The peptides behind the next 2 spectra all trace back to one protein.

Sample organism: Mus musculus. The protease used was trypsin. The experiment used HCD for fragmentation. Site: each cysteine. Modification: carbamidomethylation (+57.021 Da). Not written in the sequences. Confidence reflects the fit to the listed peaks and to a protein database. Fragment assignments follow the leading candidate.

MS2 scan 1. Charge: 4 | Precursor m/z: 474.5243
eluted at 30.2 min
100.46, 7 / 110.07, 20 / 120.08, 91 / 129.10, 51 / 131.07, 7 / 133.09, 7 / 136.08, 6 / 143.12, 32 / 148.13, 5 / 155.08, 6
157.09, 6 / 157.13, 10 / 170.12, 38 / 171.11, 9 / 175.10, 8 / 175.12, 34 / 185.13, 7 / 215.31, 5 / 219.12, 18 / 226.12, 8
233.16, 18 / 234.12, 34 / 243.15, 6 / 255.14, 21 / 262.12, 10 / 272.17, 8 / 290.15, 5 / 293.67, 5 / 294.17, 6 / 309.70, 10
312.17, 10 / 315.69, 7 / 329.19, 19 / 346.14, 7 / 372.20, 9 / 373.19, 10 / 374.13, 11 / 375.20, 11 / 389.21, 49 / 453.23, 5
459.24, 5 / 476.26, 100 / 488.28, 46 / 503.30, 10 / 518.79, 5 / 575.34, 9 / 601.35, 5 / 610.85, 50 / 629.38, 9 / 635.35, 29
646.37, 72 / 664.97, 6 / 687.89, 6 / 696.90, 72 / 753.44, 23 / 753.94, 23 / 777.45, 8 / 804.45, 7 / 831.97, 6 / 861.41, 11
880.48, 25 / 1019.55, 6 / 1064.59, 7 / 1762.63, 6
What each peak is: {"y1 +R": 175.12, "y2 +P": 272.17, "y3 +G": 329.19, "y4 +F": 476.26, "y6 +GI": 646.37, "y8 +PH": 880.48, "y9(2+) +R": 518.79, "y10(2+) +I": 575.34, "y11(2+) +A": 610.85, "y13(2+) +TA": 696.90, "y14(2+) +L": 753.44, "b2 +KN": 243.15, "b4 +FL": 503.30, "y2-NH3": 255.14, "y3-NH3": 312.17, "y4-NH3": 459.24, "y9-NH3": 1019.55, "y13-H2O(2+)": 687.89, "b2-NH3": 226.12, "b3-H2O": 372.20, "b3-NH3": 373.19, "b5-H2O(2+)": 293.67, "int. GI-CO": 143.12, "int. GP": 155.08, "int. AI-CO": 157.13, "int. GI": 171.11, "int. AI": 185.13, "int. NF-CO": 234.12, "int. NF": 262.12, "int. NFL": 375.20, "imm H": 110.07, "imm F": 120.08, "y14(2+) iso1": 753.94}
Assignment: KNFLTAAIRPHGIFGPR
Estimated confidence: 99%

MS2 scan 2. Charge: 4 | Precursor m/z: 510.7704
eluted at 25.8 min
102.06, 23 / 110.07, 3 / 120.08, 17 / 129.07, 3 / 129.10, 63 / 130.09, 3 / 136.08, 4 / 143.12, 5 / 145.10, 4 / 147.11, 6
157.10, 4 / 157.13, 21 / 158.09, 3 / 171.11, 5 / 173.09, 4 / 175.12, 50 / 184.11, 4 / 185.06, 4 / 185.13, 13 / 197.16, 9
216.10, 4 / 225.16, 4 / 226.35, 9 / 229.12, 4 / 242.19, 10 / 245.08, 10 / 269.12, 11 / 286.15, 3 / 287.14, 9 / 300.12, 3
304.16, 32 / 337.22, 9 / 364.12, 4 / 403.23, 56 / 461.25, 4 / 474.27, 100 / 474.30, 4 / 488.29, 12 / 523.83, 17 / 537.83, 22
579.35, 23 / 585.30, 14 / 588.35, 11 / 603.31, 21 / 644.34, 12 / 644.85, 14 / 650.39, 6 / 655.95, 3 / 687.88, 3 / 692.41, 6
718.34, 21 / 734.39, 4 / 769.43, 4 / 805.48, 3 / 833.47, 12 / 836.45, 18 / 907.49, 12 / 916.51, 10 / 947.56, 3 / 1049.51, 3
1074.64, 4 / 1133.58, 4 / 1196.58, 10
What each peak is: {"y1 +R": 175.12, "y2 +E": 304.16, "y3 +V": 403.23, "y4 +A": 474.27, "y5 +E": 603.31, "y6 +D": 718.34, "b2 +KL": 242.19, "b8(2+)": 488.29, "b9 +V": 1074.64, "b9(2+)": 537.83, "b10(2+) +T": 588.35, "y1-NH3": 158.09, "y2-H2O": 286.15, "y2-NH3": 287.14, "y5-H2O": 585.30, "b2-NH3": 225.16, "b10-H2O(2+)": 579.35, "int. AV-CO": 143.12, "int. AV": 171.11, "int. VE": 229.12, "int. DE": 245.08, "int. TM(+15.99)D": 364.12, "int. LVTM(+15.99)": 461.25, "imm E": 102.06, "imm F": 120.08, "imm Y": 136.08}
Assignment: KLFGYRPLVTM(+15.99)DEAVER
Estimated confidence: 99%

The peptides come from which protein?
Sterol-4-alpha-carboxylate 3-dehydrogenase, decarboxylating (Nsdhl, Q9R1J0).

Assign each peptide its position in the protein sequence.
KNFLTAAIRPHGIFGPR (180-196), KLFGYRPLVTMDEAVER (334-350).

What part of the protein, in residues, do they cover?
Residues covered: 34; residues in the protein: 362; coverage: 9%.